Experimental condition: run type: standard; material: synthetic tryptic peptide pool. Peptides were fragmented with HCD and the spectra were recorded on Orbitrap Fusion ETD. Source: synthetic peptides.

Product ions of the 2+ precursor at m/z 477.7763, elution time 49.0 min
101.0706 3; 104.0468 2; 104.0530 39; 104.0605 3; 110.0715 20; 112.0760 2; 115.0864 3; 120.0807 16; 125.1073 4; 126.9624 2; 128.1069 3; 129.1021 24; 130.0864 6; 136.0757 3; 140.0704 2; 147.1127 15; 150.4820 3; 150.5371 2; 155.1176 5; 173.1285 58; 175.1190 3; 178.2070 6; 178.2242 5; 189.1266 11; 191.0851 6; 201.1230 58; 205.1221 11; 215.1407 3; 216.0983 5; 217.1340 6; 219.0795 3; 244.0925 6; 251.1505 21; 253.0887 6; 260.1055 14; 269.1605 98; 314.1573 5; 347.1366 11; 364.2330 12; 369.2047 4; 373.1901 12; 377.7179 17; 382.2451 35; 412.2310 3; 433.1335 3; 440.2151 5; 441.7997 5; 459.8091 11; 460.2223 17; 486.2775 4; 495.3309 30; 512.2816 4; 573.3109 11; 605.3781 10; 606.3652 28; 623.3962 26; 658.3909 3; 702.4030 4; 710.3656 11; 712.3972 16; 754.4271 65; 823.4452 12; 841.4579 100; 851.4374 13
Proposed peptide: LSMQILHL (99%)
Matched intensity: 74%
Cleavage: one end was not made by the enzyme
Order not shown by the fragments: none
Ion assignments: 269.1605 -> y2 | 382.2451 -> y3 | 495.3309 -> y4 | 623.3962 -> y5 | 754.4271 -> y6 | 377.7179 -> y6^2+ | 841.4579 -> y7 | 201.1230 -> b2 | 460.2223 -> b4 | 573.3109 -> b5 | 823.4452 -> b7 | 412.2310 -> b7^2+ | 251.1505 -> y2-H2O | 364.2330 -> y3-H2O | 606.3652 -> y5-NH3 | 369.2047 -> y6-NH3^2+ | 314.1573 -> b3-H2O | 173.1285 -> a2 | 191.0851 -> int(SM-CO) | 219.0795 -> int(SM) | 260.1055 -> int(MQ) | 347.1366 -> int(SMQ) | 373.1901 -> int(MQI) | 486.2775 -> int(MQIL) | 101.0706 -> imm Q | 104.0530 -> imm M | 110.0715 -> imm H